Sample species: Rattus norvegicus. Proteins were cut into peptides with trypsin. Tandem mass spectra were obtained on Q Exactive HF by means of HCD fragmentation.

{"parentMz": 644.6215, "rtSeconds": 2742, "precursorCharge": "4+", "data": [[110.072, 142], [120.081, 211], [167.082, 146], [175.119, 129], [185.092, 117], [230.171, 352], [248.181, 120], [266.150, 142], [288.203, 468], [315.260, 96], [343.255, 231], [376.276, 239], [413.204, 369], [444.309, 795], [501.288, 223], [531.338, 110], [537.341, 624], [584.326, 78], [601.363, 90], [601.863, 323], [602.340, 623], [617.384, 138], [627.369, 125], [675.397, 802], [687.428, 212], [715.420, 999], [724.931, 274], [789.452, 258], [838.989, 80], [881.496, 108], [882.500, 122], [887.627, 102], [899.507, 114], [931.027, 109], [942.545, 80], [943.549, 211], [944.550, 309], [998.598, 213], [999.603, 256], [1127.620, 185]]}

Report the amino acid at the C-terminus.
Residue: lysine (K).

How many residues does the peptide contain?
Number of residues: 18.

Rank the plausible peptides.
(tmt)-VGDTIPSVEVFEGEPGK(tmt)K(tmt), near certain

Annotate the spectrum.
376.276	y1
444.309	y4++
537.341	y6++
601.863	y7++
675.397	y8++
724.931	y9++
789.452	y10++
838.989	y11++
882.500	y12++
931.027	y13++
501.288	b3
602.340	b4
715.420	b5
899.507	b7
1127.620	b9
584.326	b4-H2O
881.496	b7-H2O
687.428	a5
167.082	PS-H2O internal
185.092	PS internal
413.204	PSVE internal
120.081	imm F
230.171	cleaved tag

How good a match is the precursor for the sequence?
Theory gives m/z 644.6201; the error is then +2.1 ppm.

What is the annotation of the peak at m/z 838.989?
For m/z 838.989, the assignment is y11++: the last 11 residues (VEVFEGEPGKK), charge 2+.

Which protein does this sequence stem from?
Peroxiredoxin-5, mitochondrial (Prdx5, Q9R063), residues 57 to 74.